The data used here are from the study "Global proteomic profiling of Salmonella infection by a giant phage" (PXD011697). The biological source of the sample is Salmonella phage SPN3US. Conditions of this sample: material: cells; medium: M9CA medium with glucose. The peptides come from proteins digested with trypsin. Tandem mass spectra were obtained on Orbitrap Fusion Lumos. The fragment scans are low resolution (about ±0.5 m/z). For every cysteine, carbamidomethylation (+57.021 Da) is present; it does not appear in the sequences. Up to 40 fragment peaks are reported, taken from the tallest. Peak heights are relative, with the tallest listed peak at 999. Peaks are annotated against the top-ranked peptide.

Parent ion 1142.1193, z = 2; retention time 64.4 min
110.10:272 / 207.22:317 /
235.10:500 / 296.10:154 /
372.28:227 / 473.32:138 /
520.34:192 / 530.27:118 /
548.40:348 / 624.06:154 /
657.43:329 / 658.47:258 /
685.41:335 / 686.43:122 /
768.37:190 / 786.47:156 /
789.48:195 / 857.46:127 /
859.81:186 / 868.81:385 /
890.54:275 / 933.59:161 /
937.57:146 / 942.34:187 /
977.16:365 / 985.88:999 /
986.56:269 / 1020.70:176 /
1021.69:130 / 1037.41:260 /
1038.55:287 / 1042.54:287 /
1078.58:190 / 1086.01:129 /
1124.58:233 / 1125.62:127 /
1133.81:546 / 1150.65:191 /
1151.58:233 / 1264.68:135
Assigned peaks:
- y8, 789.48
- y9 +T, 890.54
- y11 +IF, 1150.65
- y16²⁺, 868.81
- y18²⁺ +PH, 985.88
- b5, 548.40
- b6 +H, 685.41
- b7 +T, 786.47
- b8 +A, 857.46
- b3-H2O, 296.10
- b5-H2O, 530.27
- b7-H2O, 768.37
- a5, 520.34
- a6, 657.43
- b9 or b19²⁺, 1020.70
- immonium H, 110.10
- b6+i, 686.43
Proposed sequence: LSLPHHTAYIIFTSGSTGRPK
Chance of being right: 0.99
Elemental formula: C104H163N29O29
Theoretical neutral mass: 2282.2172 Da
Precursor error: +3.0 ppm
Backbone bonds with an ion: 8 of 20
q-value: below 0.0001
Observed mass: 2282.224 Da
Stretches of unproven order: L1-L3, P4-H5, Y9-I10, I11-F12, S14-K21